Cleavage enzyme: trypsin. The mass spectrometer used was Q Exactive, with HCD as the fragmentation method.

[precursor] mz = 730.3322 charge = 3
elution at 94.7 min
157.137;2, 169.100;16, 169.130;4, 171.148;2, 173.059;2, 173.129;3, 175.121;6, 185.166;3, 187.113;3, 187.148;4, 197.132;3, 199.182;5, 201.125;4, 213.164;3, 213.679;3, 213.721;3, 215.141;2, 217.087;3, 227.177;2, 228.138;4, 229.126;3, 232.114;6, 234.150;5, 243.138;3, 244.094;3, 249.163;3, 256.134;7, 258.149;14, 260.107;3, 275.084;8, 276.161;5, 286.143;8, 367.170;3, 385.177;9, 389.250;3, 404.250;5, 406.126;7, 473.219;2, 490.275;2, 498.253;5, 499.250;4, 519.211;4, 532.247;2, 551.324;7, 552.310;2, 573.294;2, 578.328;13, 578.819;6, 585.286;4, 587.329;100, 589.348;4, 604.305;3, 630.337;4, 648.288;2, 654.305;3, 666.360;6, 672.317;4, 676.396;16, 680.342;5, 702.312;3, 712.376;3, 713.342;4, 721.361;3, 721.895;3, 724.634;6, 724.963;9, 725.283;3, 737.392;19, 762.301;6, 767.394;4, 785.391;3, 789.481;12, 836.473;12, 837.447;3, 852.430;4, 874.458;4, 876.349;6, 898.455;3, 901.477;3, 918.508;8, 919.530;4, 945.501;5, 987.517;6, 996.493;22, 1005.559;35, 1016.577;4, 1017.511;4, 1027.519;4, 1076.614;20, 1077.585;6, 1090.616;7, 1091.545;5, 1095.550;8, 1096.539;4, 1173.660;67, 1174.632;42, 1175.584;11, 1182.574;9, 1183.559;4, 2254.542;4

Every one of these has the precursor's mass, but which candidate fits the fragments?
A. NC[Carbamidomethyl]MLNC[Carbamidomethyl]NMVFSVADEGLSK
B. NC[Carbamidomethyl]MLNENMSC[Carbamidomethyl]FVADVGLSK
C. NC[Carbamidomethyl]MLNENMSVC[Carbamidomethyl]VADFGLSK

C
Matching the b and y ions to the spectrum gives 5 for A, 9 for B and 13 for C.

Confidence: 0.99
Fragment annotation:
234.150	y2
404.250	y4
551.324	y5
276.161	y5++
666.360	y6
737.392	y7
836.473	y8
996.493	y9
1095.550	y10
1182.574	y11
275.084	b2
406.126	b3
519.211	b4
762.301	b6
876.349	b7